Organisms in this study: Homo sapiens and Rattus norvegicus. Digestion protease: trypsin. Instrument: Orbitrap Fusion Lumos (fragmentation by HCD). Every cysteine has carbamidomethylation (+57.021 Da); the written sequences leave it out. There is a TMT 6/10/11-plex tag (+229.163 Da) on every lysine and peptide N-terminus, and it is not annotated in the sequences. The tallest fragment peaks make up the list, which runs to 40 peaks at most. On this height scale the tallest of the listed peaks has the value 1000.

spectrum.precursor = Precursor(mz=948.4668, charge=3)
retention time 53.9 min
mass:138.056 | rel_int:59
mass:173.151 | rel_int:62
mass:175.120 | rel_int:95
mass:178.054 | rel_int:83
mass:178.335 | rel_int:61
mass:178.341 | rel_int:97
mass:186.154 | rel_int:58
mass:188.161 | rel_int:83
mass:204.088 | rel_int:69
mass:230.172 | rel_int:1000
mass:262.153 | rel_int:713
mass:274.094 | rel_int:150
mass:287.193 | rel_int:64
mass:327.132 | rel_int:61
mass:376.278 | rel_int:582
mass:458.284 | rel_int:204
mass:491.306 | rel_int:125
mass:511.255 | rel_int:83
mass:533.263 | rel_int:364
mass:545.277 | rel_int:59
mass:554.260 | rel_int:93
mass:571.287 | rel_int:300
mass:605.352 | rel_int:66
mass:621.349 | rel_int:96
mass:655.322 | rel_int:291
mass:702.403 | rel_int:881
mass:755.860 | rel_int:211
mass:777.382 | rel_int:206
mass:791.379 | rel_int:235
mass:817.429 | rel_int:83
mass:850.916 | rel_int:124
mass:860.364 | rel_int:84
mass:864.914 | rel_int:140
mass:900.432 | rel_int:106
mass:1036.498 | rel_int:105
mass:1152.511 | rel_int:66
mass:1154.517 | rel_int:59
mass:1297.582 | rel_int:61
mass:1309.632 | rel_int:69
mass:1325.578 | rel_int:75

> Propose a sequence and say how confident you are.
GMDSCKGDSGGAFAVQDPNDK
Chance of being right: 99%
Also possible: n/a

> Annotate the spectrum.
tag ion (230.172) | b(1) (287.193) | internal DPN (327.132) | y(1) (376.278) | y(2) (491.306) | b(3) (533.263) | y(3) (605.352) | b(8)^2+ (655.322) | y(4) (702.403) | b(11)^2+ (755.860) | b(12)^2+ (791.379) | y(5) (817.429) | b(13)^2+ (864.914) | b(14)^2+ (900.432) | b(8) (1309.632)

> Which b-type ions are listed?
b1, b3, b8, b11, b12, b13 and b14.

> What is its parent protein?
Complement C1s subcomponent (C1S, P09871, Homo sapiens), residues 624 to 644.

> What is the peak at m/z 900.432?
The peak at m/z 900.432 is the ion b(14)^2+, which here means the first 14 residues (GMDSCKGDSGGAFA), charge 2+.

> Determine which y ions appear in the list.
y1, y2, y3, y4 and y5.